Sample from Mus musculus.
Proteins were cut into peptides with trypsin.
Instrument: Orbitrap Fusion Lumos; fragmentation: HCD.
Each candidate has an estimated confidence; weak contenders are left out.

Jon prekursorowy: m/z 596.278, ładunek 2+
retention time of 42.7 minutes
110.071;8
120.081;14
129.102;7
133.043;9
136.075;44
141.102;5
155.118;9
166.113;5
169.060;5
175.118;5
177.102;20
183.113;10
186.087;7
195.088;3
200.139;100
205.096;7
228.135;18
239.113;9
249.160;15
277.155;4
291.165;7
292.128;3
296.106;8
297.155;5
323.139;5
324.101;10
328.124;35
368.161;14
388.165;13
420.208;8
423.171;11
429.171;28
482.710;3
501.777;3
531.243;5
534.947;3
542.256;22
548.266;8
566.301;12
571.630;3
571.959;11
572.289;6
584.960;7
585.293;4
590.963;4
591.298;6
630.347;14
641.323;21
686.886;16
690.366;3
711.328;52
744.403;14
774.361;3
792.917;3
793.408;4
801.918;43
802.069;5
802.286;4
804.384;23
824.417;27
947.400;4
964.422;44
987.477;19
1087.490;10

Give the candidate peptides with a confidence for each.
- NIC[+57.0215]YVITHGD 99%

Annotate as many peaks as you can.
328.124 [y3 +HGD], 429.171 [y4 +T], 542.256 [y5 +I], 641.323 [y6 +V], 804.384 [y7 +Y], 964.422 [y8 +C[+57.0215]], 482.710 [y8++], 228.135 [b2 +NI], 388.165 [b3 +C[+57.0215]], 200.139 [a2], 195.088 [internal-HG], 239.113 [internal-TH], 296.106 [internal-C[+57.0215]Y-CO], 324.101 [internal-C[+57.0215]Y], 423.171 [internal-C[+57.0215]YV], 110.071 [immonium H], 133.043 [immonium C(cam)], 136.075 [immonium Y]